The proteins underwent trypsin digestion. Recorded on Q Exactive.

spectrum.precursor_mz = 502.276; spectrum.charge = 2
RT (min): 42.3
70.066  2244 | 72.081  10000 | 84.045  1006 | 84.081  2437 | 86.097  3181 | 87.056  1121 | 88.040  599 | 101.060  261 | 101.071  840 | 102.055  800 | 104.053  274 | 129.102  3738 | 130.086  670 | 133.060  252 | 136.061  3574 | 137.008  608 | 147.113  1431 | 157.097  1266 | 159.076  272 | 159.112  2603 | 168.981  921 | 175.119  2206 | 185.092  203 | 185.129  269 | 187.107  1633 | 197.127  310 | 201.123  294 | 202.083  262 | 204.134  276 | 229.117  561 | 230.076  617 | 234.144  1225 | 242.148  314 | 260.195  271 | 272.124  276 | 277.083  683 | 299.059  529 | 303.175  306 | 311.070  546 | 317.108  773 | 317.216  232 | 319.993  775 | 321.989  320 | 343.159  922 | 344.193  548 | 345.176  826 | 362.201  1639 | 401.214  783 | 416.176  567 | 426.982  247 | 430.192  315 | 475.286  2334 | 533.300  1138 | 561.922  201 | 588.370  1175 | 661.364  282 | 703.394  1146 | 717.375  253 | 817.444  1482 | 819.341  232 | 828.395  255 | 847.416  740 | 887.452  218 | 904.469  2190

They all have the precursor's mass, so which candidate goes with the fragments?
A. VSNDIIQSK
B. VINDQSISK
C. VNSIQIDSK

Candidate A, VSNDIIQSK. Counting the matched b and y ions gives 10 for A, 3 for B and 4 for C.

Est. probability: 0.99
Fragment annotation: 72.08 is imm. V; 129.10 is y1-H2O; 86.10 is imm. L/I; 159.11 is a2; 84.08 is imm. K-NH3; 475.29 is y4; 904.47 is y8; 362.20 is y3; 187.11 is b2; 817.44 is y7; 147.11 is y1; 234.14 is y2; 588.37 is y5; 703.39 is y6; 87.06 is imm. N; 84.05 is imm. Q-NH3; 343.16 is int NDI; 101.07 is imm. Q; 345.18 is y3-NH3; 317.11 is int SND; 130.09 is y1-NH3; 230.08 is int ND; 88.04 is imm. D; 416.18 is b4; 229.12 is int DI; 344.19 is y3-H2O; 430.19 is int SNDI; 242.15 is int IQ; 201.12 is int DI-CO; 202.08 is int SN; 887.45 is y8-NH3